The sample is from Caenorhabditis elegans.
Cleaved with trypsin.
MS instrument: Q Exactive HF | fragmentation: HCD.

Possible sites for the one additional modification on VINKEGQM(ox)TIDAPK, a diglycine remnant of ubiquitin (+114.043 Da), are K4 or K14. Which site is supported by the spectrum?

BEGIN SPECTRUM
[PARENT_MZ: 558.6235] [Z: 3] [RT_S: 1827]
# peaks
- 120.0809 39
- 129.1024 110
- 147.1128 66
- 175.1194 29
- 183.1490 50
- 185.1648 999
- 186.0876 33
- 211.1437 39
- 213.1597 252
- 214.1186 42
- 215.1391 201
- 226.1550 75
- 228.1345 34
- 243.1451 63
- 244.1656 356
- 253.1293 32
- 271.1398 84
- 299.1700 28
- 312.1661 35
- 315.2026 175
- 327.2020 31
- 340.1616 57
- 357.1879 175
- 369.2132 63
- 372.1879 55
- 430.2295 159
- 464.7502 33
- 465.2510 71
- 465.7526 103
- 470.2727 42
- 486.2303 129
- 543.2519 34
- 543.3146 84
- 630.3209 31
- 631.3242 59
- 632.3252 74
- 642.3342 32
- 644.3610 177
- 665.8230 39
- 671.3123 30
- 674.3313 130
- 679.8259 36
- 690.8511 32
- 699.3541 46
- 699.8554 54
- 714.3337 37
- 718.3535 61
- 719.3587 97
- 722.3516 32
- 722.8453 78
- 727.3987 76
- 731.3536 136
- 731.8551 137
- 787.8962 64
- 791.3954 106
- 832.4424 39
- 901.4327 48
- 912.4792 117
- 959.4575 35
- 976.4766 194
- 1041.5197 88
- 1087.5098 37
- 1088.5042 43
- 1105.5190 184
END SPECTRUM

Result: site K4, VINK(gg)EGQM(ox)TIDAPK. A modification at K4 accounts for y2 at 244.1656, y9 at 976.4766 and y10 at 1105.5190, whereas one at K14 does not.

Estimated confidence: very strong, 99%
Fragment assignments:
y1-18: 129.1024
y1: 147.1128
a2: 185.1648
GQ internal: 186.0876
b2: 213.1597
TI internal: 215.1391
y2-18: 226.1550
IN internal: 228.1345
y2: 244.1656
y3: 315.2026
b3: 327.2020
NK(gg) internal: 357.1879
K(gg)E internal: 372.1879
y4: 430.2295
INK(gg) internal: 470.2727
NK(gg)E internal: 486.2303
NK(gg)EG internal: 543.2519
y5: 543.3146
y11-64^2+: 642.3342
y6: 644.3610
y11-17^2+: 665.8230
y11^2+: 674.3313
y12-64^2+: 699.3541
y12-64^2+ 13C: 699.8554
y12-18^2+: 722.3516
y12-17^2+: 722.8453
y7-64: 727.3987
y12^2+: 731.3536
y12^2+ 13C: 731.8551
y13^2+: 787.8962
y7: 791.3954
y9-64: 912.4792
y9-17: 959.4575
y9: 976.4766
y10-64: 1041.5197
y10-18: 1087.5098
y10-18 13C: 1088.5042
y10: 1105.5190